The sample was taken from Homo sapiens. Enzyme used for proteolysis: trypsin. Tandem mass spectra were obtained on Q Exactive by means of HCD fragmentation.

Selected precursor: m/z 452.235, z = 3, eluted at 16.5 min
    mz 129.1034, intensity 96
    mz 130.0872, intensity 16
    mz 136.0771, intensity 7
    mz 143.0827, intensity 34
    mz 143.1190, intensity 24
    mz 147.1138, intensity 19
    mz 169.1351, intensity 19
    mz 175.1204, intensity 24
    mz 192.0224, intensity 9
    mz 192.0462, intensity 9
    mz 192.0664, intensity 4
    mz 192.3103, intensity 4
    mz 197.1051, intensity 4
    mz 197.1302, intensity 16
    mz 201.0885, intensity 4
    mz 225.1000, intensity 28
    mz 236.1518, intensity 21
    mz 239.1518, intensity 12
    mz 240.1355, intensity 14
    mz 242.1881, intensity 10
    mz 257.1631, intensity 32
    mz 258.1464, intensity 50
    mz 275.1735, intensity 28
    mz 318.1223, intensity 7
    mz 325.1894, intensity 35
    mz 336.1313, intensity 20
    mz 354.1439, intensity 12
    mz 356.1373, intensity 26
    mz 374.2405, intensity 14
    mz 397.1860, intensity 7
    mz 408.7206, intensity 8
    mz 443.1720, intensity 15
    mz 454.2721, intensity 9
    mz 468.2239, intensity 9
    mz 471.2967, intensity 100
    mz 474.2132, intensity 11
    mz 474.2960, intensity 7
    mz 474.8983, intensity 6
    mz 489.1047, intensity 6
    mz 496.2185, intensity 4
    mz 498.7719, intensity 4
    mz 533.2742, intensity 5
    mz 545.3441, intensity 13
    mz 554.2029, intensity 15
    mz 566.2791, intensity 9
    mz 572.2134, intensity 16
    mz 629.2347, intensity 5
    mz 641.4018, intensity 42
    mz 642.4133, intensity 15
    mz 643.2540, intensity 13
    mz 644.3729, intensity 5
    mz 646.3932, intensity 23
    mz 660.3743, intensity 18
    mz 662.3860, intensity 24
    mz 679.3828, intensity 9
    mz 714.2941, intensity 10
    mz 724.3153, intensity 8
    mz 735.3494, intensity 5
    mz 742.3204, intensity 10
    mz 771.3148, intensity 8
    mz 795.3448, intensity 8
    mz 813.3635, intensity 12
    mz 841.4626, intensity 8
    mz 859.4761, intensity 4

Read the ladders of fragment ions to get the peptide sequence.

The precursor has m/z 452.235 and charge 3+, which gives a neutral mass of 1353.683 Da.

Stepping through the y ions from the C-terminus, beginning from water plus a proton (19.018):
y1 147.1138: +128.0960 = K
y2 275.1735: +128.0597 = Q
y3 374.2405: +99.0670 = V
y4 471.2967: +97.0562 = P
y6 641.4018: +170.1051 = perhaps A + V, or G + L/I (order unknown)
y 859.4761: +218.0743 = perhaps A + M(+15.99), or M + S (order unknown)
Gap from the last y ion to MH+: 495.21 = an unassigned stretch

b ions: N-terminus first, starting mass one proton (1.007):
b2 143.0827: +142.0754 = a gap consistent with A + A
b 496.2185: +353.1358 = an unassigned stretch
b 714.2941: +218.0756 = perhaps A + M(+15.99), or M + S (order unknown)
b 771.3148: +57.0207 = G

From b 771.3148, y 471.2967 and the neutral mass: 113.09 = L/I

These singly charged ions give only part of the sequence: <gap 142.0754><gap 353.1358><gap 218.0756>GLPVQK. Mass does not tell L from I, so L stands for either.

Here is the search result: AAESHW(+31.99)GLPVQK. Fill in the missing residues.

AA accounts for the 142.0754 gap (calc. 142.074).
ESH accounts for the 353.1358 gap (calc. 353.134).
W(+31.99) accounts for the 218.0756 gap (calc. 218.069).
Peptide mass: 1353.668 Da (calculated).

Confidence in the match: very likely
Identified fragments:
- 471.2967: y4
- 129.1034: y1-H2O
- 258.1464: y2-NH3
- 641.4018: y6
- 325.1894: int. PVQ
- 143.0827: b2
- 257.1631: y2-H2O
- 275.1735: y2
- 236.1518: y4++
- 336.1313: int. ESH-H2O
- 147.1138: y1
- 572.2134: int. ESHW(+31.99)
- 130.0872: y1-NH3
- 443.1720: int. SHW(+31.99)
- 374.2405: y3
- 354.1439: int. ESH
- 714.2941: b6
- 468.2239: a5
- 454.2721: y4-NH3
- 771.3148: b7
- 496.2185: b5
- 859.4761: y7
- 498.7719: y8++